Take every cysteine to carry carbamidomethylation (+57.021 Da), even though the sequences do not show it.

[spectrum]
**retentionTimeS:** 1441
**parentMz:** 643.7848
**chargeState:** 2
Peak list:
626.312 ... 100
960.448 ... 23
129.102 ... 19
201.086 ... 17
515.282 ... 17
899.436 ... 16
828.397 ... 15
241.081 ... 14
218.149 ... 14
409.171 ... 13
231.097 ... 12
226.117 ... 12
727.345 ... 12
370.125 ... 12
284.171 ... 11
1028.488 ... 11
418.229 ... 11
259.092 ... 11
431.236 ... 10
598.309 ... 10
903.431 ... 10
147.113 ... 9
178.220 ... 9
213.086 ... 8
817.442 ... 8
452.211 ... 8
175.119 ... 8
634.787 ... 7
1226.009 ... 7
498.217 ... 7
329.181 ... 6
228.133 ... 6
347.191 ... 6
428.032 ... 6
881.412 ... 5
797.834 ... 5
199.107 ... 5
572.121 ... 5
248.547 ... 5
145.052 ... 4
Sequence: EEEATEWQHK
Chance of being right: 0.99
Other contenders: none
Explained intensity: 33% | Bonds covered: 7 of 9 | From protein: Radixin (RDX, P35241) | Position in protein: 439-448 | Protein's organism: Homo sapiens | Neutral mass: 1285.555 Da | Stretches of unproven order: W7-Q8
Explained peaks: y1-H2O 129.102 | y7 899.436 | y6 828.397 | b2-H2O 241.081 | a2 231.097 | y5 727.345 | b3-H2O 370.125 | y2 284.171 | y8 1028.488 | b2 259.092 | y4 598.309 | y1 147.113 | parent-H2O 2+ 634.787 | y7-H2O 881.412

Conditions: The sample is from Homo sapiens. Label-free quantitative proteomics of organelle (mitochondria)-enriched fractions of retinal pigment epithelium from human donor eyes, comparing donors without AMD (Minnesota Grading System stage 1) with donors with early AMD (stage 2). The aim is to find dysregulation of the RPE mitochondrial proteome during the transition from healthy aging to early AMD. The sample: material: retinal pigment epithelium, organelle-enriched fraction; clinical group: no AMD (Minnesota Grading System stage 1). Digestion of the proteins employed trypsin. Run on Orbitrap Fusion Lumos.